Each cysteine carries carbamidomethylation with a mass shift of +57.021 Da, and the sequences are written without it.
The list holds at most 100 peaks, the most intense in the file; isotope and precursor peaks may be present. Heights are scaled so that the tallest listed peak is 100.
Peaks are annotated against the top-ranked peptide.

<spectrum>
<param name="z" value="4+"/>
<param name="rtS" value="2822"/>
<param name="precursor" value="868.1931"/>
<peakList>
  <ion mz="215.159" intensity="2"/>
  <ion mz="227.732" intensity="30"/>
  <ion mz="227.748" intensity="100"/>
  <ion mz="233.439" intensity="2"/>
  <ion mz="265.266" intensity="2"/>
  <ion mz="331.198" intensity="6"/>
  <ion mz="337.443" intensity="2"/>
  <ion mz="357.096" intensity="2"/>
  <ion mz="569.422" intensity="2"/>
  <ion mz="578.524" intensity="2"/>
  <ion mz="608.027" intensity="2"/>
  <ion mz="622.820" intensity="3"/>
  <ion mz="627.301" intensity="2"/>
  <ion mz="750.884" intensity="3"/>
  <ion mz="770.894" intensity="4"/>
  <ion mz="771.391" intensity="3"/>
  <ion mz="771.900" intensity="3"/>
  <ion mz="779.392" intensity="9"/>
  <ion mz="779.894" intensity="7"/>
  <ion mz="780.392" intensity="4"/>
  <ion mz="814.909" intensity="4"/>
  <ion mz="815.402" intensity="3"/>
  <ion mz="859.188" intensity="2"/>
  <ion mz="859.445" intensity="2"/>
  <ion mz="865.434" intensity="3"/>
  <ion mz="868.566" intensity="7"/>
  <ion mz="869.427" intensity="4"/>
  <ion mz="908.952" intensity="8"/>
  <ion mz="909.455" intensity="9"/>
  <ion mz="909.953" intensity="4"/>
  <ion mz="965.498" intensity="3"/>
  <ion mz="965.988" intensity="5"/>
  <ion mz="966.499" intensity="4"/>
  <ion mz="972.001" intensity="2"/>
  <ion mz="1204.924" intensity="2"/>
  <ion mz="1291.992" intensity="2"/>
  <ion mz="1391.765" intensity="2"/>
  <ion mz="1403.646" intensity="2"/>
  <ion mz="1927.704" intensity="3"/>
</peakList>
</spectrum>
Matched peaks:
- 331.198: y3+ +PSK
- 622.820: y13++
- 750.884: y15++ +QQ
- 779.392: y16++ +G
- 814.909: y17++ +A
- 865.434: y18++ +T
- 908.952: y19++ +S
- 965.498: y20++ +I
- 779.894: y16++ 13C
- 780.392: y16++ 13C2
- 909.455: y19++ 13C
- 909.953: y19++ 13C2
Sequences that fit: {"LFGFGASIFSQASNLISTAGQQGPHPQTGPAAPSK": 0.60, "none of these": 0.40}

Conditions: The sample was digested using trypsin. The data were collected using HCD fragmentation.